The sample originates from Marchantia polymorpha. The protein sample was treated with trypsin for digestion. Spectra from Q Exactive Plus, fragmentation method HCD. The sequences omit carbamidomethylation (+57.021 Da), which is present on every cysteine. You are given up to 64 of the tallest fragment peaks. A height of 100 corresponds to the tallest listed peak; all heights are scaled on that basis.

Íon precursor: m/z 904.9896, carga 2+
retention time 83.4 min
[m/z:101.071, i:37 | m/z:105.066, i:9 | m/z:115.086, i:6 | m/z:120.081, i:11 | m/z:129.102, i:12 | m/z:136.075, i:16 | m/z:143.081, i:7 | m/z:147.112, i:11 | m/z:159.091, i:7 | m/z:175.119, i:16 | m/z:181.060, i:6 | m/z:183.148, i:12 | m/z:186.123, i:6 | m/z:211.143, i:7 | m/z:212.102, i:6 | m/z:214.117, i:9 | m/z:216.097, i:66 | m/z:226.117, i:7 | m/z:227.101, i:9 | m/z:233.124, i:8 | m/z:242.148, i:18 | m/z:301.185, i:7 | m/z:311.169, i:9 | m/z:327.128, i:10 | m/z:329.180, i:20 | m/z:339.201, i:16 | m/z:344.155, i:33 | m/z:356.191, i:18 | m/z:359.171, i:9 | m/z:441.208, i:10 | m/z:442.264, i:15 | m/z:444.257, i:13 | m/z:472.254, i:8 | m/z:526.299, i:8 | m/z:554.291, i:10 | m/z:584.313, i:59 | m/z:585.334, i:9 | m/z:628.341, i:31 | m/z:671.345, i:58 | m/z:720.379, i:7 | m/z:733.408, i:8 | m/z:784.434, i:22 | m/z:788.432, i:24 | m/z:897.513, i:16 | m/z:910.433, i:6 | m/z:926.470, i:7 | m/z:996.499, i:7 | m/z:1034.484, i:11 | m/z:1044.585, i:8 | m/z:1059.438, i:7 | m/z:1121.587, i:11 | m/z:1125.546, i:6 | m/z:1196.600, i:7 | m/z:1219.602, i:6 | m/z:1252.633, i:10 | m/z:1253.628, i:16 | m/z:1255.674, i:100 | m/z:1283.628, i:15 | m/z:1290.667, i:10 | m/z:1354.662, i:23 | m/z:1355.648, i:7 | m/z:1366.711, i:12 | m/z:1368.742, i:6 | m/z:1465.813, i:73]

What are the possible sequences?
SQQPLPNFLISPPSQR
How sure: very strong
Next best: none

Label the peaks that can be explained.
{"y11": 1255.674, "y13": 1465.813, "b2": 216.097, "y5": 584.313, "y6": 671.345, "Q immonium": 101.071, "b3": 344.155, "y11++": 628.341, "y14-H2O++": 788.432, "y7": 784.434, "y1": 175.119, "int. QPL": 339.201, "y8": 897.513, "int. PL-CO": 183.148, "b10-NH3": 1121.587, "F immonium": 120.081, "b5": 554.291, "b3-NH3": 327.128, "b4": 441.208, "int. PNFLI": 585.334, "int. PNF": 359.171, "a5": 526.299, "y9": 1044.585, "int. LPNF": 472.254, "y13++": 733.408, "int. QP": 226.117, "int. PL": 211.143, "int. PN": 212.102}

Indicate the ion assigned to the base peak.
The m/z 1255.674 peak is y11, meaning the last 11 residues (PNFLISPPSQR), charge 1+.

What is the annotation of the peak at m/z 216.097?
The peak at m/z 216.097 is b2: the first 2 residues (SQ), charge 1+.

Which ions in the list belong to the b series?
b2, b3, b4 and b5.